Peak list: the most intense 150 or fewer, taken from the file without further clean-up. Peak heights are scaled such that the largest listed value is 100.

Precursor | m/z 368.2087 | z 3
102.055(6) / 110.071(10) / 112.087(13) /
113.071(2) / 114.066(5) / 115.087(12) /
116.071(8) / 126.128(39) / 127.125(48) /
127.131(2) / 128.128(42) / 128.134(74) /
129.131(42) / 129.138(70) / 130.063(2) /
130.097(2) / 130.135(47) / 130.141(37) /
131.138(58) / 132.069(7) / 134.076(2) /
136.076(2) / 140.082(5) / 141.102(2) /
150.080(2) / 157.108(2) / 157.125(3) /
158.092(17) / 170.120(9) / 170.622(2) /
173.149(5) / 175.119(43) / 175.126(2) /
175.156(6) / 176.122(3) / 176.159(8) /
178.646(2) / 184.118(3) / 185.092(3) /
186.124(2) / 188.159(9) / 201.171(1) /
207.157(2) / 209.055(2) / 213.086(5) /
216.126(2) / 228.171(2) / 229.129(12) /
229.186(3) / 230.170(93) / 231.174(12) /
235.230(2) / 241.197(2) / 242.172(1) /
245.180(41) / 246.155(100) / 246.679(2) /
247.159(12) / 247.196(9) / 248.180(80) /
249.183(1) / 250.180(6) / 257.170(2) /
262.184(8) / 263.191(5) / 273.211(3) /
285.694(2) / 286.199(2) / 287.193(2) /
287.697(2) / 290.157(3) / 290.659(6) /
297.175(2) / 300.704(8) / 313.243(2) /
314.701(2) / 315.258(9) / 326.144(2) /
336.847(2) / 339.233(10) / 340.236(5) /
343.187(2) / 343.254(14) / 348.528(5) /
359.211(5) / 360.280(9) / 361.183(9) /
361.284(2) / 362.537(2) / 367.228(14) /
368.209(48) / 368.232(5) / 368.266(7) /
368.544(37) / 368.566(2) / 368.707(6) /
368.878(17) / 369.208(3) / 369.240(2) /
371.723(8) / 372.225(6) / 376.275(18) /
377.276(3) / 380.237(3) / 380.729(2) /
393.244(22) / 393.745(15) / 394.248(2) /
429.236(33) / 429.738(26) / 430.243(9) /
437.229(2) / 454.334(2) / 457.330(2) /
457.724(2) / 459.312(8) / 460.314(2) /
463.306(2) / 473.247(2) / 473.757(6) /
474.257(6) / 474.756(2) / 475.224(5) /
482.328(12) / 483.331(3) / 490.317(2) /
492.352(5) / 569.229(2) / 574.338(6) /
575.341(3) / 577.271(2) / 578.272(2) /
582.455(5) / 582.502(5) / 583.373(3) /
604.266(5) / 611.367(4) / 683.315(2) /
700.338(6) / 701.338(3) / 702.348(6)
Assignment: [TMT6plex]-IRENDAR
Confidence: secure
Elemental formula: C42[13C]4H80N15[15N]O15; Calculated mass: 1101.6094 Da; Mass error: -4.6 ppm; Share of listed intensity explained: 65%; Bonds covered: 6 of 6; Protein: Tropomodulin-3 (Tmod3, Q9JHJ0); Residues: 193-199; Residues whose order the peaks leave open: none
Annotation: 102.055 -> imm E, 112.087 -> imm R-NH3, 126.128 -> reporter, 127.125 -> reporter, 127.131 -> reporter, 128.128 -> reporter, 128.134 -> reporter, 129.131 -> reporter, 129.138 -> reporter, 130.135 -> reporter, 130.141 -> reporter, 131.138 -> reporter, 157.108 -> y1-H2O, 158.092 -> y1-NH3, 175.119 -> y1, 176.122 -> y1 isotope, 229.129 -> y2-NH3, 230.170 -> tag ion, 231.174 -> tag ion isotope, 246.155 -> y2, 247.159 -> y2 isotope, 250.180 -> b2++, 314.701 -> b3++, 315.258 -> a1, 343.254 -> b1, 361.183 -> y3, 362.537 -> precursor-NH3+++, 368.209 -> precursor+++, 368.544 -> precursor+++ isotope, 368.878 -> precursor+++ 2nd isotope, 371.723 -> b4++, 372.225 -> b4++ isotope, 429.236 -> b5++, 429.738 -> b5++ isotope, 430.243 -> b5++ 2nd isotope, 475.224 -> y4, 482.328 -> b2-NH3, 483.331 -> b2-NH3 isotope, 604.266 -> y5, 611.367 -> b3-NH3

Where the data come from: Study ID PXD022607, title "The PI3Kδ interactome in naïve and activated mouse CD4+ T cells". Source organism: Mus musculus. Experimental condition: material: CD4+ T cell blasts; extract: streptavidin affinity purification; mixed: p110δ-AviTag vs control pull-down, unstimulated vs TCR-stimulated. The sample was digested using trypsin. Acquisition: HCD on Q Exactive Plus.